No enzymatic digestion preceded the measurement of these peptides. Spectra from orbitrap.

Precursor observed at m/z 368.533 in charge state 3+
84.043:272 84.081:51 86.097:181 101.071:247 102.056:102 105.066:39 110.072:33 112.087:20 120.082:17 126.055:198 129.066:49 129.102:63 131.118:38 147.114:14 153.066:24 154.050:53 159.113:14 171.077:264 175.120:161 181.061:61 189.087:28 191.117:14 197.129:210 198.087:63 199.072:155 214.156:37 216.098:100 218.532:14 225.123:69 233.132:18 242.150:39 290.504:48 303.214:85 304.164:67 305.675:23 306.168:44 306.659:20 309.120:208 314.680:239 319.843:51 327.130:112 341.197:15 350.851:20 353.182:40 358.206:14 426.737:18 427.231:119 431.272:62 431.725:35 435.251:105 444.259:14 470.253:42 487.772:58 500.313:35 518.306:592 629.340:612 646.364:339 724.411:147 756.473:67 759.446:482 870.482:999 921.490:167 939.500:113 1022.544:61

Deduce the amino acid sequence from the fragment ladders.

Precursor m/z 368.533 at 3+ works out to 1102.577 Da neutral mass.

Here is the y series, read from the C-terminus and starting from water plus a proton (19.018):
y1 175.120: +156.102 = R
y2 303.214: +128.094 = K
y3 431.272: +128.058 = Q
y4 518.306: +87.034 = S
y5 646.364: +128.058 = Q
y6 759.446: +113.082 = L/I
Last y ion to MH+: 344.14 = a gap, left open

So far the sequence reads (344.14 Da)LQSQKR, with masses in place of the unread parts. L = Leu or Ile.

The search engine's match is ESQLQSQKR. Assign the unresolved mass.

Gap 344.14 -> ESQ (344.133)
Peptide mass: 1102.573 Da (calculated).

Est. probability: 0.99
Peak annotations:
* 175.120 = y(1)+
* 303.214 = y(2)+
* 431.272 = y(3)+
* 518.306 = y(4)+
* 646.364 = y(5)+
* 759.446 = y(6)+
* 444.259 = y(7)++
* 487.772 = y(8)++
* 629.340 = y(5)-NH3+
* 314.680 = y(5)-H2O++
* 870.482 = y(7)-NH3+
* 435.251 = y(7)-H2O++
* 199.072 = b(2)-H2O+
* 327.130 = b(3)-H2O+
* 102.056 = a(1)+
* 189.087 = a(2)+
* 198.087 = internal-SQ-H2O
* 214.156 = internal-QL-CO
* 216.098 = internal-SQ
* 242.150 = internal-QL
* 84.043 = E-H2O immonium
* 84.081 = K-NH3 immonium
* 86.097 = L/I immonium
* 101.071 = Q immonium
* 112.087 = R-NH3 immonium